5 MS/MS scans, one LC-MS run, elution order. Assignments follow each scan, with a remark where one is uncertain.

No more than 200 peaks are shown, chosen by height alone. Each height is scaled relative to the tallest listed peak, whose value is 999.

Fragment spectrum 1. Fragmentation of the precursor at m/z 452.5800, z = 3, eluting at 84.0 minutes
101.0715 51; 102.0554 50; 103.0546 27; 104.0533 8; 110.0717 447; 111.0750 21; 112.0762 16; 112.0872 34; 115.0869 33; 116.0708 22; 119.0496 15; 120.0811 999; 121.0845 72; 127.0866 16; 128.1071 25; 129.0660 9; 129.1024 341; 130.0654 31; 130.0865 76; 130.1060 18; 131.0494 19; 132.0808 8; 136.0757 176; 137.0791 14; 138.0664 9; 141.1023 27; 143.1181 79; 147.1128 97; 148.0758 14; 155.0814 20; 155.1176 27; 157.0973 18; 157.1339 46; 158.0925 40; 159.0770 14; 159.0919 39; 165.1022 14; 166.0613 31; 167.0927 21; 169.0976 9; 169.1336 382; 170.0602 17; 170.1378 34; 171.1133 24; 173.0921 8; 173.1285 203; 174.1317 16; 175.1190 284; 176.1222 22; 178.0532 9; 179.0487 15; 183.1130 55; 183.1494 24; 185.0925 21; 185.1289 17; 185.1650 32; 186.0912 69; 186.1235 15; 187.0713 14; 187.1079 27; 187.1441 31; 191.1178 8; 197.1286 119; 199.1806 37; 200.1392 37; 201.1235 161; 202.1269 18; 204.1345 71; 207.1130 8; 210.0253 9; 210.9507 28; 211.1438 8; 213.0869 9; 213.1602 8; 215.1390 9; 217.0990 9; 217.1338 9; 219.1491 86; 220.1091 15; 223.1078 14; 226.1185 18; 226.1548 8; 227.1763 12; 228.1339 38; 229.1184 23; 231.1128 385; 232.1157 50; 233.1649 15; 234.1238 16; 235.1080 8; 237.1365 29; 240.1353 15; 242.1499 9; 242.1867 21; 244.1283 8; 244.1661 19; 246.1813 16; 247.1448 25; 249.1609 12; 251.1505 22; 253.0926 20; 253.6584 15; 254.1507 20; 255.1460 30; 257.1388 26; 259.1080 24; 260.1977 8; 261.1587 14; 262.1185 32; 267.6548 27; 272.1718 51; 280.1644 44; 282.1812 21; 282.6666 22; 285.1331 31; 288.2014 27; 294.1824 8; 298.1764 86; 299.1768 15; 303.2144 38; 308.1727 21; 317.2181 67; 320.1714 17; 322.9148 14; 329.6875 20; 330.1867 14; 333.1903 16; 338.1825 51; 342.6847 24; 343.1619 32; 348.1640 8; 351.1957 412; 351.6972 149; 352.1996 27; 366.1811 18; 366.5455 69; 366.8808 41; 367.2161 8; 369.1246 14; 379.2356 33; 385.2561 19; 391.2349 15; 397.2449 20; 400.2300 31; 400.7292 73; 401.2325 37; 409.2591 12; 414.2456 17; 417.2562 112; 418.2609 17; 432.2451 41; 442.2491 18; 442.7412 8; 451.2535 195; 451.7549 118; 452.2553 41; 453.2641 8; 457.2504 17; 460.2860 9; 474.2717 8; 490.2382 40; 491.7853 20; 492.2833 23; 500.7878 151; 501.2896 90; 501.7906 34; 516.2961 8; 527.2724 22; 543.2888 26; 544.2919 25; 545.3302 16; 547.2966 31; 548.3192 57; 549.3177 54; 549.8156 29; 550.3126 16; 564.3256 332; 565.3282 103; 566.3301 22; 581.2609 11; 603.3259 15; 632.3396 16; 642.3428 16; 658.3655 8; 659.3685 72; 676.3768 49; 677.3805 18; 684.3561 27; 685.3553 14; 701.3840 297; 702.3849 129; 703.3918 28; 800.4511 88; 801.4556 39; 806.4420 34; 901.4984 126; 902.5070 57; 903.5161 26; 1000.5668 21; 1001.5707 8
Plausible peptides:
- [Gln->pyro-Glu]-QFPVTVHFNKR (99%)
Calculated monoisotopic mass: 1354.7146 Da; Measured neutral mass: 1354.718 Da
Interpreted peaks:
imm Q	101.0715
imm H	110.0717
imm H M+1	111.0750
imm R-17	112.0872
imm F	120.0811
imm F M+1	121.0845
y1-17	158.0925
int. PV-28	169.1336
int. PV-28 M+1	170.1378
int. VT-28	173.1285
int. VT-28 M+1	174.1317
y1	175.1190
y1 M+1	176.1222
int. VT-18	183.1130
int. PV	197.1286
int. VT	201.1235
int. VT M+1	202.1269
a2	231.1128
a2 M+1	232.1157
int. FN-28	234.1238
int. VH	237.1365
int. HF-28	257.1388
b2	259.1080
int. FN	262.1185
int. PVT-18	280.1644
y4(2+)	282.6666
int. HF	285.1331
int. PVT	298.1764
int. PVT M+1	299.1768
y2	303.2144
int. TVH-18	320.1714
int. TVH	338.1825
y5-17(2+)	342.6847
y5(2+)	351.1957
y5(2+) M+1	351.6972
y5(2+) M+2	352.1996
y9(3+)	366.5455
y9(3+) M+1	366.8808
y9(3+) M+2	367.2161
int. PVTV	397.2449
y3-17	400.2300
y6(2+)	400.7292
y6(2+) M+1	401.2325
y3	417.2562
y3 M+1	418.2609
y7-18(2+)	442.2491
y7-17(2+)	442.7412
y8-18(2+)	491.7853
y8-18(2+) M+1	492.2833
y8(2+)	500.7878
y8(2+) M+1	501.2896
y8(2+) M+2	501.7906
int. HFNK	527.2724
y4-17	547.2966
y4	564.3256
y4 M+1	565.3282
y4 M+2	566.3301
y5-17	684.3561
y5-17 M+1	685.3553
y5	701.3840
y5 M+1	702.3849
y5 M+2	703.3918
y6	800.4511
y6 M+1	801.4556
y7	901.4984
y7 M+1	902.5070
y7 M+2	903.5161
y8	1000.5668
y8 M+1	1001.5707

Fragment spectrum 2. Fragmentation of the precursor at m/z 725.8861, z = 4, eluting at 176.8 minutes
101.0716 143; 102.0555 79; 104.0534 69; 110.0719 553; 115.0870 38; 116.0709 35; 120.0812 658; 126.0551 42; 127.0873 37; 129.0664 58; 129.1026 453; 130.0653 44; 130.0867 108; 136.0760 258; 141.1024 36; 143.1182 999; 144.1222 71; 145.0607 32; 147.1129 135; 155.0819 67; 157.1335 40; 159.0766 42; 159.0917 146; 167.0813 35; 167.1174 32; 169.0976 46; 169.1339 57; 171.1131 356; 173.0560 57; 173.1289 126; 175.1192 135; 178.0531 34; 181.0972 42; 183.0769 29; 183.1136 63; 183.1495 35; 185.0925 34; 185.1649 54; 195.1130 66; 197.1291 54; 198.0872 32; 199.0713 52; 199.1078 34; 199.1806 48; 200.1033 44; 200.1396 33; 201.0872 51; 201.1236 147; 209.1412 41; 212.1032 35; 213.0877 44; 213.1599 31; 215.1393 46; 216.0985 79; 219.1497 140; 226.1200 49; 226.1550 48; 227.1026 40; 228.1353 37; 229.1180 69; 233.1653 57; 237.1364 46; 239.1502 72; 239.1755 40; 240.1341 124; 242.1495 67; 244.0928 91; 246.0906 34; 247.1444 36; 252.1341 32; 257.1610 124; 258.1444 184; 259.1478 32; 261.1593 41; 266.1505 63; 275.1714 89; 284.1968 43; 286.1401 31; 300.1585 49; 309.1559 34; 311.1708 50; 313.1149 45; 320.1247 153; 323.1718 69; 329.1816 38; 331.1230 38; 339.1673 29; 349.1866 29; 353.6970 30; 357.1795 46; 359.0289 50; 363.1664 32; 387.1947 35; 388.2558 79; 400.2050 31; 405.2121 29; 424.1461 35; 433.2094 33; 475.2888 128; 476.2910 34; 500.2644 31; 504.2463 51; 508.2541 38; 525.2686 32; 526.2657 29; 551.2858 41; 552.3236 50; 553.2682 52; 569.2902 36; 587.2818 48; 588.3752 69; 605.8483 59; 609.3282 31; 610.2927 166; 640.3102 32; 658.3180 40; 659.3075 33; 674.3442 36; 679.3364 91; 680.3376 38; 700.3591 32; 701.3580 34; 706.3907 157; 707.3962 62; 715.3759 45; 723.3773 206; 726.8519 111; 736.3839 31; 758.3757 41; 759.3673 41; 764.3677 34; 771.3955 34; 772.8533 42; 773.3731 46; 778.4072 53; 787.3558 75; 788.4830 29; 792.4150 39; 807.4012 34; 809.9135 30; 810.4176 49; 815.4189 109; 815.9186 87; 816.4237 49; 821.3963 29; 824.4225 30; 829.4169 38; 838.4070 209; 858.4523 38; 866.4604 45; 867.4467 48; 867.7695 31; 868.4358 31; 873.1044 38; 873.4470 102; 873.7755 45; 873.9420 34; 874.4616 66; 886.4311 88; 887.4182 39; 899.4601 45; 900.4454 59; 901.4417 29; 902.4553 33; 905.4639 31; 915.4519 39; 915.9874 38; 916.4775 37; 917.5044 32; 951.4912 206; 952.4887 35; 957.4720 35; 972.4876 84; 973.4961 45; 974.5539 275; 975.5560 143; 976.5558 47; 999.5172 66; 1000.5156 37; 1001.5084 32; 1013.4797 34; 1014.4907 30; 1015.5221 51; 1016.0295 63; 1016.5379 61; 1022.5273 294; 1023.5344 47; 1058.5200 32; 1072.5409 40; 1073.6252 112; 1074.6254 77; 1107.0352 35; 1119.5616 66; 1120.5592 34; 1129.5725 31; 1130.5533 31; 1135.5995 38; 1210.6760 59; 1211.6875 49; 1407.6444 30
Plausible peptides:
- GLLN[Deamidated]GASQKAEVIMNYHVGETVLSLQK (65%)
- GLLNGASQKAEVIMN[Deamidated]YHVGETVLSLQK (15%)
- GLLNGASQ[Deamidated]KAEVIMNYHVGETVLSLQK (5%)
Measured neutral mass: 2899.515 Da
Interpreted peaks (first sequence):
imm Q	101.0716
imm E	102.0555
imm M	104.0534
imm H	110.0719
y1-18	129.1026
y1-17	130.0867
imm Y	136.0760
a2	143.1182
a2 M+1	144.1222
y1	147.1129
b2	171.1131
int. GAS-18	198.0872
int. GAS	216.0985
int. N[Deamidated]GA	244.0928
y2-18	257.1610
y2-17	258.1444
y2-17 M+1	259.1478
y2	275.1714
b3	284.1968
int. LN[Deamidated]G	286.1401
int. AEV	300.1585
int. KAE-18	311.1708
int. KAE	329.1816
int. N[Deamidated]GAS	331.1230
int. LN[Deamidated]GA	357.1795
y3	388.2558
y4	475.2888
y4 M+1	476.2910
y5	588.3752
y11(2+)	605.8483
y7	788.4830
y14(2+)	809.9135
y14(2+) M+1	810.4176
y15(2+)	866.4604
y16(2+)	915.9874
y9	974.5539
y9 M+1	975.5560
y9 M+2	976.5558
y10	1073.6252
y10 M+1	1074.6254
y20-17(2+)	1135.5995
y11	1210.6760
y11 M+1	1211.6875

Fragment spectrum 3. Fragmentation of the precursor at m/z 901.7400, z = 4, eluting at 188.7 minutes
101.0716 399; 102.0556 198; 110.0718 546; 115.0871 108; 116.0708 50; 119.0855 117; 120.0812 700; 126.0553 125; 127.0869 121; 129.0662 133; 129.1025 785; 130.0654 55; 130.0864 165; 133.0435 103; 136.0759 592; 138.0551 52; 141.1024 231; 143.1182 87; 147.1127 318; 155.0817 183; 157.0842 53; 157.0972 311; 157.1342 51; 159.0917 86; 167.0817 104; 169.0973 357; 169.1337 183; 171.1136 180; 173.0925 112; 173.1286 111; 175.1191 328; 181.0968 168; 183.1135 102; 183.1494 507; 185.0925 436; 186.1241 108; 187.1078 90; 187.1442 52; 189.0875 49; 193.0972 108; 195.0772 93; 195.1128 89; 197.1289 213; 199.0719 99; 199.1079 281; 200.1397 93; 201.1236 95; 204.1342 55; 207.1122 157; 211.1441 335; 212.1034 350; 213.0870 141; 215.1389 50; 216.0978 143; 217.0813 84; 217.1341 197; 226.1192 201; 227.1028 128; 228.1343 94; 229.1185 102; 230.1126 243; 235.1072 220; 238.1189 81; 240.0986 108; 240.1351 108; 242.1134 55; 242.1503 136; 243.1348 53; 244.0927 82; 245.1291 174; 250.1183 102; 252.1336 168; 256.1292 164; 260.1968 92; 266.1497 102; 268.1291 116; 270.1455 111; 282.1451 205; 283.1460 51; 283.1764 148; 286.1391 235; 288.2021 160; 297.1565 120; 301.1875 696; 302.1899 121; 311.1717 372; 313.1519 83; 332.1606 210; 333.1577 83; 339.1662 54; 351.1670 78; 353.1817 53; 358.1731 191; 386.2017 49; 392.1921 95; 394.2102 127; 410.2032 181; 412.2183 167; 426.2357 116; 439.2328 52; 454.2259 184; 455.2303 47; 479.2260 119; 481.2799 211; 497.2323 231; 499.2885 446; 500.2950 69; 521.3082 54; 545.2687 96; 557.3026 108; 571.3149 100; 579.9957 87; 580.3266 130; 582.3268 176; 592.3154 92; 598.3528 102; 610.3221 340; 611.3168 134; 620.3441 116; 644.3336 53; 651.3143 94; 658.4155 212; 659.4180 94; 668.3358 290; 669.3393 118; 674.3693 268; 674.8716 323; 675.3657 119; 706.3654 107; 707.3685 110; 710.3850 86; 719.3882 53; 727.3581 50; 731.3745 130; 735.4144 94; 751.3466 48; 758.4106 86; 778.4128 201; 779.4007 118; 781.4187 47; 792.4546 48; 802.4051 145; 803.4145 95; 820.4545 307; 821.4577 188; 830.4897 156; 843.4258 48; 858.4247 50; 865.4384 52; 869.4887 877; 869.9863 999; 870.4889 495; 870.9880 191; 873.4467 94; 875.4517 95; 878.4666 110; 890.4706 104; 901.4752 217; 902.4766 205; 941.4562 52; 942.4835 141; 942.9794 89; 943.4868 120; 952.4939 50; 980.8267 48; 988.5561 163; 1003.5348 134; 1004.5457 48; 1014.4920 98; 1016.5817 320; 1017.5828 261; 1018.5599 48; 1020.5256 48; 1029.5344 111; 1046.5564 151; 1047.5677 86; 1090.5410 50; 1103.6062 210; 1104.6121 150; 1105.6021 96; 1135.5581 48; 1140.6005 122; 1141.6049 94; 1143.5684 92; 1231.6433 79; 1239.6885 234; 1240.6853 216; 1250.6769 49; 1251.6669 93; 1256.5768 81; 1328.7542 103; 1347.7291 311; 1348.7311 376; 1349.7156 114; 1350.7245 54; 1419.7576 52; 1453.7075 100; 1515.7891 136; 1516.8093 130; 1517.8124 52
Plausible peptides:
- TQQPNVPIPAPPSSQ[Deamidated]LPIPPSQPAQLALHVPTPGK (60%)
- TQQPNVPIPAPPSSQLPIPPSQPAQLALHVPTPGK via the M+1 peak (30%)
Measured neutral mass: 3602.931 Da
Interpreted peaks (first sequence):
imm Q	101.0716
imm H	110.0718
y1-18	129.1025
y1-17	130.0864
y1	147.1127
y2-18	186.1241
y2-17	187.1078
y2	204.1342
b2-18	212.1034
b2-17	213.0870
b2	230.1126
int. TPG-18	238.1189
int. TPG	256.1292
int. PAP	266.1497
int. PPS	282.1451
int. PPS M+1	283.1460
y3-18	283.1764
int. QPA	297.1565
y3	301.1875
y3 M+1	302.1899
int. PNV	311.1717
int. PSQ	313.1519
int. APPS	353.1817
b3	358.1731
int. PPSQ	410.2032
int. QPNV	439.2328
y5-18	481.2799
y5	499.2885
y5 M+1	500.2950
int. PNVPI	521.3082
y17(3+)	579.9957
y17(3+) M+1	580.3266
y6	598.3528
int. PIPPSQ	620.3441
b6-17	651.3143
b6	668.3358
b6 M+1	669.3393
y7	735.4144
y8-18	830.4897
y17(2+)	869.4887
y17(2+) M+1	869.9863
y17(2+) M+2	870.4889
y17(2+) M+3	870.9880
b8	878.4666
b10-17	1029.5344
b10	1046.5564
b10 M+1	1047.5677
y13	1328.7542

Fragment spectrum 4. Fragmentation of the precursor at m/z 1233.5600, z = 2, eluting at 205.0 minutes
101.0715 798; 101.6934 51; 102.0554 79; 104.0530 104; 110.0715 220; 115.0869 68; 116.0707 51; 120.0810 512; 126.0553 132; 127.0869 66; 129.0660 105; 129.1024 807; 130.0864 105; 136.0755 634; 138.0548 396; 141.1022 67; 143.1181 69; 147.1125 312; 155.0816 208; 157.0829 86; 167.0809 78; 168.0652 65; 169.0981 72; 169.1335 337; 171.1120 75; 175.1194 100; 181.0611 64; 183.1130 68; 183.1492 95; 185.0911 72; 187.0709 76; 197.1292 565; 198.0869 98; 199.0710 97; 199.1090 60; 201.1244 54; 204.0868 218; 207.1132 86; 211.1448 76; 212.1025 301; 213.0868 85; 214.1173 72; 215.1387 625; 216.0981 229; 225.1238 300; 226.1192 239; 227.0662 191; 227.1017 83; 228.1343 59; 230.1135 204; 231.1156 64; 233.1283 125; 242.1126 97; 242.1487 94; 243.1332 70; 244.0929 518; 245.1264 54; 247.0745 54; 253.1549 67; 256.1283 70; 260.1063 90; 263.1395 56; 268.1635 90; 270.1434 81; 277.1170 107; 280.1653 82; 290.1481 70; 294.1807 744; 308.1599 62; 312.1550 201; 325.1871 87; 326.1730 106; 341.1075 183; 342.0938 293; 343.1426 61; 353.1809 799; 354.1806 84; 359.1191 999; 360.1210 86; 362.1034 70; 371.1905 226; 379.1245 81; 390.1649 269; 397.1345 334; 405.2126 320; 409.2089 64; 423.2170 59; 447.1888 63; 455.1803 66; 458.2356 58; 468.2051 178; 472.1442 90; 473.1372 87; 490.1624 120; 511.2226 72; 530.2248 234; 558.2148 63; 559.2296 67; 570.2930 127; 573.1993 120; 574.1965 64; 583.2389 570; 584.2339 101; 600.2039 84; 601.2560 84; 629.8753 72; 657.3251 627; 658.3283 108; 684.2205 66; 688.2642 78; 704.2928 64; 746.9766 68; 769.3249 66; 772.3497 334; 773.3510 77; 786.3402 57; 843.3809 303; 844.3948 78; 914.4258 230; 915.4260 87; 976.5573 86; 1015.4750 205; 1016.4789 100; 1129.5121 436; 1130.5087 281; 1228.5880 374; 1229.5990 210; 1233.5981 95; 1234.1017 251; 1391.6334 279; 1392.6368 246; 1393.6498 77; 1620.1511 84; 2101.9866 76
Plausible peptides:
- EIQDDMQTLYVNTAADSFEFK via the M+1 peak (70%)
- EIQDDMQ[Deamidated]TLYVNTAADSFEFK (20%)
Measured neutral mass: 2465.105 Da (M+1 peak)
Interpreted peaks (first sequence):
imm Q	101.0715
a1	102.0554
imm M	104.0530
imm F	120.0810
y1-18	129.1024
y1-17	130.0864
imm Y	136.0755
y1	147.1125
int. AD	187.0709
int. NT-18	198.0869
int. QT-18	212.1025
int. VN	214.1173
a2	215.1387
int. NT	216.0981
b2-18	225.1238
int. QT	230.1135
int. QT M+1	231.1156
int. IQ	242.1487
b2	243.1332
int. QD	244.0929
int. DM	247.0745
int. MQ	260.1063
int. YV	263.1395
int. FE	277.1170
y2	294.1807
b3-18	353.1809
b3-18 M+1	354.1806
int. QDD	359.1191
int. QDD M+1	360.1210
int. DDM	362.1034
b3	371.1905
y3-18	405.2126
y3	423.2170
b4-18	468.2051
int. QDDM	490.1624
y4	570.2930
b5-18	583.2389
b5	601.2560
y5	657.3251
y5 M+1	658.3283
y6	772.3497
y6 M+1	773.3510
y7	843.3809
y8	914.4258
y8 M+1	915.4260
y9	1015.4750
y9 M+1	1016.4789
y10	1129.5121
y10 M+1	1130.5087
y11	1228.5880
y11 M+1	1229.5990
y12	1391.6334
y12 M+1	1392.6368
y12 M+2	1393.6498

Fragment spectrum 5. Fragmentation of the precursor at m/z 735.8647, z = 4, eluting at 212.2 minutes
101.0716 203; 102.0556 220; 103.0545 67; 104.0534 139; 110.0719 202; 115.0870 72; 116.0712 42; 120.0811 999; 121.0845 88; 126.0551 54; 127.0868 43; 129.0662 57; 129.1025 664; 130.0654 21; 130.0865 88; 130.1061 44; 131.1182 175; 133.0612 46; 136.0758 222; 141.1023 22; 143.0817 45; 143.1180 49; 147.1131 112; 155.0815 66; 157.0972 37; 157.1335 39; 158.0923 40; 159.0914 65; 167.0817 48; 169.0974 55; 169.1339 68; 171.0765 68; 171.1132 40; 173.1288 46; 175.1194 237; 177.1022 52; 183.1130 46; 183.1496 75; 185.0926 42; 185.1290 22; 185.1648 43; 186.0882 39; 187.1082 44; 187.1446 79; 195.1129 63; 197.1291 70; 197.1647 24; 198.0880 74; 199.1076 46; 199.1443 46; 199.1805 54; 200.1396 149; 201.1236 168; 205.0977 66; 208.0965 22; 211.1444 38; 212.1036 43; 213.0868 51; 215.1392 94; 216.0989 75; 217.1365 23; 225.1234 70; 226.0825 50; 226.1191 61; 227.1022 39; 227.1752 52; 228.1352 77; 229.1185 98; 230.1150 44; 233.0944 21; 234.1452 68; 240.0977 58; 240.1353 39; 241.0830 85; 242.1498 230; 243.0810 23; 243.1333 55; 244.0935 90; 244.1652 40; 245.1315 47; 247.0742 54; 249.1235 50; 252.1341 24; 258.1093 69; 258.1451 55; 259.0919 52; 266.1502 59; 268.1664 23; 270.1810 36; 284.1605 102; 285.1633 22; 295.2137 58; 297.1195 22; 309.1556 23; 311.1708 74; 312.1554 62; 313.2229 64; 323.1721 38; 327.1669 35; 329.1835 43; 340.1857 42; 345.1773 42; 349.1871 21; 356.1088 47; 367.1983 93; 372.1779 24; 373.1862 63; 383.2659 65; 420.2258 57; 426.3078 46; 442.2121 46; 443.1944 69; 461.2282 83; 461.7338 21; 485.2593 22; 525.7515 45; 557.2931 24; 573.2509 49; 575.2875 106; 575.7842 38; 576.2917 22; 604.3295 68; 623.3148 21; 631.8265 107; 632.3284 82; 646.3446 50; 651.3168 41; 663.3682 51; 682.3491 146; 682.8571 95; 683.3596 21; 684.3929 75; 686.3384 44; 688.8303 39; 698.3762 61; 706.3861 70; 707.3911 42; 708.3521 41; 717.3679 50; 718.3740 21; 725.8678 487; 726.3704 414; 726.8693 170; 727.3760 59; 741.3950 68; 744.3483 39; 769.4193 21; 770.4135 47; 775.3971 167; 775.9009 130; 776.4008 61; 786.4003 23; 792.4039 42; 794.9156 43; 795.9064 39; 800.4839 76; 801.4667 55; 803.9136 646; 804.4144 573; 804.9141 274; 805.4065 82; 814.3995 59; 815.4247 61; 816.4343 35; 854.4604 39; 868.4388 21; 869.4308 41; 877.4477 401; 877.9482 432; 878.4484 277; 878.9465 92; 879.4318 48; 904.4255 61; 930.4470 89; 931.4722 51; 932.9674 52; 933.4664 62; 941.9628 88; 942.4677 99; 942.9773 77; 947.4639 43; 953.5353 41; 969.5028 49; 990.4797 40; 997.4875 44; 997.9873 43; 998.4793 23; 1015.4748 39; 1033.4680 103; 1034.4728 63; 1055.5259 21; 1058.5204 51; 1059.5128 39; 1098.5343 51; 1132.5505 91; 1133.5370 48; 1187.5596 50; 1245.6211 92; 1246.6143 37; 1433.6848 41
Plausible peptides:
- AKLLEEMDQEFGVSTLVEEEFGQRR (99%)
Calculated monoisotopic mass: 2939.4335 Da; Measured neutral mass: 2939.430 Da
Interpreted peaks:
imm Q	101.0716
imm E	102.0556
imm M	104.0534
imm F	120.0811
imm F M+1	121.0845
int. GV-28	129.1025
int. GV-28 M+1	130.1061
int. GV	157.0972
y1-17	158.0923
int. VS-18	169.0974
y1	175.1194
int. FG-28	177.1022
b2-17	183.1130
int. GQ	186.0882
int. VS	187.1082
int. TL-28	187.1446
int. TL-18	197.1291
int. LL-28	199.1805
b2	200.1396
int. VE-28	201.1236
int. FG	205.0977
int. TL	215.1392
int. DQ-28	216.0989
int. LE-18	225.1234
int. LL	227.1752
int. VE	229.1185
int. QE-28	230.1150
int. QE-18	240.0977
int. EE-18	241.0830
int. LE	243.1333
int. DQ	244.0935
int. MD	247.0742
int. QE	258.1093
int. EE	259.0919
b3-18	295.2137
b3	313.2229
int. GVST	345.1773
int. LEE	372.1779
b4	426.3078
y7(2+)	461.2282
y7(2+) M+1	461.7338
int. LLEE	485.2593
y8(2+)	525.7515
y9(2+)	575.2875
y9(2+) M+1	575.7842
y10-17(2+)	623.3148
y10(2+)	631.8265
y10(2+) M+1	632.3284
y5-17	646.3446
y5	663.3682
y11(2+)	682.3491
y11(2+) M+1	682.8571
y11(2+) M+2	683.3596
b6	684.3929
y12(2+)	725.8678
y12(2+) M+1	726.3704
y12(2+) M+2	726.8693
y12(2+) M+3	727.3760
y13(2+)	775.3971
y13(2+) M+1	775.9009
y13(2+) M+2	776.4008
y6	792.4039
y14-18(2+)	794.9156
y14(2+)	803.9136
y14(2+) M+1	804.4144
y14(2+) M+2	804.9141
b7	815.4247
b7 M+1	816.4343
y15-18(2+)	868.4388
y15(2+)	877.4477
y15(2+) M+1	877.9482
y15(2+) M+2	878.4484
y15(2+) M+3	878.9465
y7-17	904.4255
b8	930.4470
y16-18(2+)	932.9674
y16-18(2+) M+1	933.4664
y16(2+)	941.9628
y16(2+) M+1	942.4677
y16(2+) M+2	942.9773
y17-17(2+)	997.4875
y17-17(2+) M+1	997.9873
y8-17	1033.4680
y8-17 M+1	1034.4728
b9	1058.5204
y9-17	1132.5505
b10	1187.5596
y10-17	1245.6211
y10-17 M+1	1246.6143
y12-17	1433.6848

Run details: Material from Homo sapiens was analysed. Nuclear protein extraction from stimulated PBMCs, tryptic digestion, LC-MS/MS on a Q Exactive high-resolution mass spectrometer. The sample: material: peripheral blood mononuclear cells; treatment: inflammatory stimulation; extract: nuclear proteins; method: Q Exactive LC-MS/MS. Proteolytic enzyme: trypsin. These are HCD spectra.